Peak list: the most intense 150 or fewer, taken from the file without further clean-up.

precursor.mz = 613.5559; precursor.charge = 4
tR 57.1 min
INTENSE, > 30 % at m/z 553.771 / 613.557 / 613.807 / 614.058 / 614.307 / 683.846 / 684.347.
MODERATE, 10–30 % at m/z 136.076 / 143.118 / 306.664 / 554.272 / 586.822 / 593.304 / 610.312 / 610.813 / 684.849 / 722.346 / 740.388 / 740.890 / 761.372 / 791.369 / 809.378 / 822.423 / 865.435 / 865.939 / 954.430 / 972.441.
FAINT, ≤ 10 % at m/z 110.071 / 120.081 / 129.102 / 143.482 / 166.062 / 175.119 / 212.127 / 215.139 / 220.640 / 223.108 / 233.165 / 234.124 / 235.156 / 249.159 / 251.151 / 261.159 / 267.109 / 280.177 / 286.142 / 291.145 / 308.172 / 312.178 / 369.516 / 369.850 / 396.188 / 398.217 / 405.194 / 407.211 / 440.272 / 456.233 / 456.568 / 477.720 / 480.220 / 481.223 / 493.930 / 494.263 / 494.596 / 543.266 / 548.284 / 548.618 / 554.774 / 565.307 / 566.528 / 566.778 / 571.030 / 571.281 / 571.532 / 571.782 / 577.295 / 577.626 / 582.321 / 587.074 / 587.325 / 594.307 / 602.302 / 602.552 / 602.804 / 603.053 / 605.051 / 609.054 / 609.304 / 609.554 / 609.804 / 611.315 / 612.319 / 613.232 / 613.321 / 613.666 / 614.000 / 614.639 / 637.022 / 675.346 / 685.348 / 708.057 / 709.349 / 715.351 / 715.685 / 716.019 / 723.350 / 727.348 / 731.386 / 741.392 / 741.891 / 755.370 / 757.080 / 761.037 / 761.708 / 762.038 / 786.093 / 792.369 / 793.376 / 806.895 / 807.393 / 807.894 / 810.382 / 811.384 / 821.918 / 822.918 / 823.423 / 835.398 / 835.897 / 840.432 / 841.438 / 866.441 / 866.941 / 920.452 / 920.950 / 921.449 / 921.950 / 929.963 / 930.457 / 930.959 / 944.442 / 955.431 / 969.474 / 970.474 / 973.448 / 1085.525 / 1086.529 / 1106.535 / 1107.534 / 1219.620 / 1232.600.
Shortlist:
1. IHGD[+57.0215]LESYIFLHELDGDKHR, probability 40%
2. IH[+57.0215]GDLESYIFLHELDGDKHR, probability 30%
The doubt is over which residue is modified.
Fragment annotation under the best match: 110.07 = Imm-H, 120.08 = Imm-F, 136.08 = Imm-Y, 175.12 = y1+, 212.13 = y3-NH3++, 220.64 = y3++, 233.17 = internal IF-CO, 251.15 = b2+, 261.16 = internal IF, 267.11 = internal HE, 280.18 = a3+, 286.14 = internal D[+57.0215]L, 306.66 = y5++, 308.17 = b3+, 312.18 = y2+, 369.52 = y9+++, 369.85 = y9+++ iso1, 396.19 = b7-H2O++, 398.22 = internal FLH, 405.19 = b7++, 407.21 = y10+++, 440.27 = y3+, 456.23 = y11+++, 456.57 = y11+++ iso1, 477.72 = b8-H2O++, 480.22 = b4+, 481.22 = b4+ iso1, 493.93 = y12+++, 494.26 = y12+++ iso1, 494.60 = y12+++ iso2, 543.27 = b9++, 548.28 = y13+++, 548.62 = y13+++ iso1, 553.77 = y9++, 554.27 = y9++ iso1, 554.77 = y9++ iso2, 565.31 = a5+, 577.30 = y14+++, 577.63 = y14+++ iso1, 593.30 = b5+, 594.31 = b5+ iso1, 609.05 = precursor-H2O++++, 609.30 = precursor-NH3++++, 609.55 = precursor-NH3++++ iso1, 609.80 = precursor-NH3++++ iso2, 610.31 = y10++, 610.81 = y10++ iso1, 611.32 = y10++ iso2, 613.56 = precursor++++, 613.81 = precursor++++ iso1, 614.06 = precursor++++ iso2, 614.31 = precursor++++ iso3, 683.85 = y11++, 684.35 = y11++ iso1, 684.85 = y11++ iso2, 685.35 = y11++ iso3, 715.35 = y17+++, 715.69 = y17+++ iso1, 716.02 = y17+++ iso2, 722.35 = b6+, 723.35 = b6+ iso1, 727.35 = y6+, 731.39 = y12-H2O++, 740.39 = y12++, 740.89 = y12++ iso1, 741.39 = y12++ iso2, 741.89 = y12++ iso3, 791.37 = b7-H2O+, 792.37 = b7-H2O+ iso1, 793.38 = b7-H2O+ iso2, 809.38 = b7+, 810.38 = b7+ iso1, 811.38 = b7+ iso2, 821.92 = y13++, 822.42 = y7-H2O+, 823.42 = y7-H2O+ iso1, 840.43 = y7+, 841.44 = y7+ iso1, 865.44 = y14++, 865.94 = y14++ iso1, 866.44 = y14++ iso2, 866.94 = y14++ iso3, 920.45 = b15++, 920.95 = y15-H2O++, 921.45 = y15-H2O++ iso1, 921.95 = y15-H2O++ iso2, 929.96 = y15++, 930.46 = y15++ iso1, 930.96 = y15++ iso2, 944.44 = a8+, 954.43 = b8-H2O+, 955.43 = b8-H2O+ iso1, 969.47 = y8+, 970.47 = y8+ iso1, 972.44 = b8+, 973.45 = b8+ iso1, 1085.53 = b9+, 1086.53 = b9+ iso1, 1106.54 = y9+, 1107.53 = y9+ iso1, 1219.62 = y10+, 1232.60 = b10+

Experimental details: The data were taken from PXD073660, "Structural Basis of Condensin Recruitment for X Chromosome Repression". The biological source of the sample is Caenorhabditis elegans. Experimental condition: treatment: BS3 cross-linking; dose: 0.5 mM BS3; extract: in-gel trypsin digest of cross-linked bands. Proteins were digested with trypsin. Measured on Orbitrap Ascend.